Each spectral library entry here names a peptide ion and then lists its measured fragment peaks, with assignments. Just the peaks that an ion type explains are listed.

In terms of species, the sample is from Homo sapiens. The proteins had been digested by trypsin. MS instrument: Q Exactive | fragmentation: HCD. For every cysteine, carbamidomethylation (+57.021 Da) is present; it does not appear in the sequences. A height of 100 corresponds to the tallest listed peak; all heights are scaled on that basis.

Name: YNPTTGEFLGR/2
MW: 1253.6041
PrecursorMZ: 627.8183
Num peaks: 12
102.056 6 immonium E
120.082 100 immonium F
136.077 39 immonium Y
175.121 16 y1
261.092 6 b2-NH3
278.118 16 b2
489.262 18 y9^2+
492.301 4 y4
678.367 14 y6
779.415 19 y7
880.458 12 y8
977.517 38 y9
Posterior probability: 0.99

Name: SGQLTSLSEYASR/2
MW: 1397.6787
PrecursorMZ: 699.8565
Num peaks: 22
101.072 65 immonium Q
102.057 7 immonium E
136.077 18 immonium Y
145.064 19 b2
175.121 21 y1
186.090 10 int(GQ)
245.128 6 a3
262.152 7 y2
273.122 64 b3
333.192 8 y3
386.208 14 b4
469.242 6 b5-H2O
487.258 6 b5
496.258 13 y4
618.818 7 y11-H2O^2+
625.300 10 y5
691.339 8 precursor-NH3^2+
712.336 50 y6
825.425 26 y7
912.454 69 y8
1013.502 100 y9
1126.588 40 y10
Posterior probability: 0.99